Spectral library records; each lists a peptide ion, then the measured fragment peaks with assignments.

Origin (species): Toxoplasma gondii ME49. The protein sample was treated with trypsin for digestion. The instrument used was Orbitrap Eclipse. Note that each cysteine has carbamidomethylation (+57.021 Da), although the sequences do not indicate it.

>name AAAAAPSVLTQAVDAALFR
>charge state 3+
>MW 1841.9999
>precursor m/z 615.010
ProductMz,abundance,ion
1204.67,21,y11
1092.58,30,y10 iso1
1091.59,28,y10
1089.63,12,
991.55,26,y9 iso1
990.54,24,y9
973.52,15,y9-NH3
864.55,8,
862.48,78,y8
791.44,75,y7
753.41,9,
749.45,10,
744.92,13,y14++ iso1
744.41,9,y14++
735.91,11,
716.38,8,
697.39,12,
692.37,100,y6
639.34,14,b8
637.37,13,
636.37,10,
626.34,9,
621.34,11,b8-H2O
607.34,20,
606.34,18,
597.26,9,
577.35,59,y5
544.82,8,
506.31,14,y4
498.29,13,int PSVLT
493.26,13,
480.28,15,
440.63,7,
435.27,14,y3
397.24,11,
397.18,6,
366.82,7,
356.19,33,b5
343.20,8,int LTQ
328.20,18,a5
322.19,13,y2
311.17,20,int AAAP
285.16,55,b4
284.16,23,int PSV
266.15,16,int PSV-H2O
257.16,21,a4
240.13,16,int AAP
233.16,7,
230.11,12,int TQ
228.21,8,
227.18,8,
227.10,14,
214.12,62,b3
187.11,7,int SV
185.09,13,int PS
181.52,17,
177.61,6,
175.12,19,y1
169.10,15,int AP
167.08,6,int PS-H2O
143.08,46,b2
136.08,6,
120.08,40,imm F
115.09,26,a2
Reliability: very high

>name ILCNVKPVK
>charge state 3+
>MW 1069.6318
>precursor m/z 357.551
ProductMz,abundance,ion
844.47,5,y7
713.39,4,
685.40,8,
684.42,7,
614.32,12,
613.32,7,
585.33,3,
570.40,4,y5
471.33,5,y4
467.26,5,
466.25,4,
452.22,37,
438.26,4,
434.21,3,
374.15,7,int CNV
365.19,12,
350.22,4,
346.15,4,
343.23,16,y3
325.23,6,y3-H2O
294.17,7,
288.20,4,
278.15,20,
275.08,12,
274.12,6,
272.17,4,
246.18,5,y2
244.17,21,
235.11,83,
230.06,5,
226.15,4,
217.10,9,
199.18,5,a2
198.11,5,
197.13,8,
191.08,4,
190.09,6,
189.61,3,
189.10,3,
183.15,5,
181.50,8,
175.12,6,
175.09,23,
175.07,4,
172.08,7,
169.13,7,
157.13,5,
147.11,51,y1
134.09,4,
133.04,6,imm C(cam)
131.12,8,
130.09,32,y1-NH3
130.06,9,
129.10,52,y1-H2O
120.08,72,
116.07,4,
112.09,4,
110.07,9,
104.05,22,
102.05,6,
88.04,7,
86.10,100,imm L/I
84.08,48,imm K-NH3
84.04,10,
Reliability: very high